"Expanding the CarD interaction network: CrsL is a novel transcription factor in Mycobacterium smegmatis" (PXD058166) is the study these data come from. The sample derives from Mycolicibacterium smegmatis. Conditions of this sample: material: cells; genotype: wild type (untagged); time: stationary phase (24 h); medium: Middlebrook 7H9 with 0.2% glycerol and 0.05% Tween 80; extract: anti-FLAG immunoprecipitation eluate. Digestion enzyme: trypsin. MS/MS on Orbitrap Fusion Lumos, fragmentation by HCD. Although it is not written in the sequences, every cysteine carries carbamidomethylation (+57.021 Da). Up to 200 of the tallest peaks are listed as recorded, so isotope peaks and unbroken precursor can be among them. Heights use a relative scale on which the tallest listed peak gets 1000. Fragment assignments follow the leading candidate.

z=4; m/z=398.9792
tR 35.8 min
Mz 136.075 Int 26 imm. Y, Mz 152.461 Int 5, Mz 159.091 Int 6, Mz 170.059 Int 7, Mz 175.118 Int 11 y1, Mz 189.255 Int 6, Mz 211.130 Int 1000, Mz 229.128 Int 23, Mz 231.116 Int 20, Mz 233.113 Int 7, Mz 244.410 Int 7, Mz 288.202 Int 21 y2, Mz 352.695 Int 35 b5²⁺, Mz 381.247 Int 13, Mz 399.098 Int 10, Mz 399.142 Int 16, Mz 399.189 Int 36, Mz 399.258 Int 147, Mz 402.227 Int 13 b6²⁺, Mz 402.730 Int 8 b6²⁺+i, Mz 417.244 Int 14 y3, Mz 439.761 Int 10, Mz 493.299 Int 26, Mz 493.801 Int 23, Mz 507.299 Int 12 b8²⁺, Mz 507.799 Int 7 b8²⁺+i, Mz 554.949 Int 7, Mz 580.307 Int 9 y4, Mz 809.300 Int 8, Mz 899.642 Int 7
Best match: YRIDRVPLYELR
Estimated confidence: 0.90
Mass error: +2.7 ppm
Share of listed intensity explained: 10%
Cleavages seen: 6 of 11
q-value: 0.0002
Source protein: Probable conserved transmembrane protein (MSMEG_6400, A0R625)
Protein positions: 612-623
Organism: Mycolicibacterium smegmatis
Precursor neutral mass: 1591.888 Da
Order not shown by the fragments: Y1-R5, P7-L8